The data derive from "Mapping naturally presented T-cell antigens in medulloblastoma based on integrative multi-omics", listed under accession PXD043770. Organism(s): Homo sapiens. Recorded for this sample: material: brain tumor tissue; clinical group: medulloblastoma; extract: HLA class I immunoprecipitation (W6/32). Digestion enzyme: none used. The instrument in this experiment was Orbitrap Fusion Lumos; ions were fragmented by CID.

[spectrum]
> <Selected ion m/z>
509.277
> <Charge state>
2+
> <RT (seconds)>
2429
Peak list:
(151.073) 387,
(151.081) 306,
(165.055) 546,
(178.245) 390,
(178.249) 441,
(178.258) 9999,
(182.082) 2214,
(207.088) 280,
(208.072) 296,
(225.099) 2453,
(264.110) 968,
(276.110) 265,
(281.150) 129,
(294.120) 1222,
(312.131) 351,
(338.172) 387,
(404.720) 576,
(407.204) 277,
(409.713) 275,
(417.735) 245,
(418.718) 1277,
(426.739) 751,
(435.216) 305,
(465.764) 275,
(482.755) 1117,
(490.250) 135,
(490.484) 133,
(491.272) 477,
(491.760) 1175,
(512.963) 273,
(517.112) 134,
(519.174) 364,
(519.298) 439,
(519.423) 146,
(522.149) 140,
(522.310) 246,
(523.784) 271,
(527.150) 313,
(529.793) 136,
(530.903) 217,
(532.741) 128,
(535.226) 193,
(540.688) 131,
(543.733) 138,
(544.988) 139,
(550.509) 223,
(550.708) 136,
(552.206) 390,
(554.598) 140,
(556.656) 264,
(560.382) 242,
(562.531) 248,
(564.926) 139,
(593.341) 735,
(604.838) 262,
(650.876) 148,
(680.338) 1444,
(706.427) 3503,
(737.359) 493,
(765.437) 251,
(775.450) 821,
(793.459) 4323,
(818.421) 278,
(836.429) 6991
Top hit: SHSIARISF 0.99
Mods: none
Formula: C45H72N14O13
Calculated monoisotopic mass: 1016.5403 Da
Bond coverage: 7 of 8
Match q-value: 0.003
Order not shown by the fragments: R6-I7
Interpreted peaks:
522.310,y4
593.341,y5
706.427,y6
793.459,y7
465.764,y8^2
225.099,b2
312.131,b3
765.437,b7
426.739,b8^2
775.450,y7-H2O
207.088,b2-H2O
294.120,b3-H2O
407.204,b4-H2O
417.735,b8-H2O^2